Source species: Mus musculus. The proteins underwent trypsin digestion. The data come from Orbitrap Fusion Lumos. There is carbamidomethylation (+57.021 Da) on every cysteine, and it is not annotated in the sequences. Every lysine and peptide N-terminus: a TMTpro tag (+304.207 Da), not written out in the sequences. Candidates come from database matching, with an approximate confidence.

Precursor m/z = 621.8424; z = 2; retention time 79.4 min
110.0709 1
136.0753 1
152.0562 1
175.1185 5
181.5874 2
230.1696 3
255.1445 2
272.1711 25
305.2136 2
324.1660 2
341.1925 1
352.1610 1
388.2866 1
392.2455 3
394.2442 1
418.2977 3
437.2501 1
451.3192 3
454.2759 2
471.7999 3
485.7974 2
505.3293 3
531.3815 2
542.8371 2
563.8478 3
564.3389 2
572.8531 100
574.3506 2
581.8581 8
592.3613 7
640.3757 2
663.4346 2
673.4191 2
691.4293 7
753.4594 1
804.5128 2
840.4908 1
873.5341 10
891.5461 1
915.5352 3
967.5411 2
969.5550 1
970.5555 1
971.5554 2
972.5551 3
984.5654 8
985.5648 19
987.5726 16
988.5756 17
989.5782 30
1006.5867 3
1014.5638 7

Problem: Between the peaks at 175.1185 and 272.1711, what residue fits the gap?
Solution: Gap: 97.0526 | Match: proline (P) | Residue mass: 97.0528

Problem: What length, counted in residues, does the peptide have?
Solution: 8 residues.

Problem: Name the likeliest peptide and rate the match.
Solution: SLSVLS[+79.9663]PR 0.99

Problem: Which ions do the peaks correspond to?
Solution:
175.1185 y1+
255.1445 y2-NH3+
272.1711 y2+
305.2136 cleaved tag
341.1925 y3-H3PO4+
392.2455 b1+
454.2759 y4-H3PO4+
505.3293 b2+
572.8531 precursor-H3PO4++
574.3506 b3-H2O+
592.3613 b3+
640.3757 y6-H3PO4+
663.4346 a4+
673.4191 b4-H2O+
691.4293 b4+
753.4594 y7-H3PO4+
804.5128 b5+
873.5341 b6-H3PO4+

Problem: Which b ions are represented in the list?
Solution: b1, b2, b3, b4 and b5.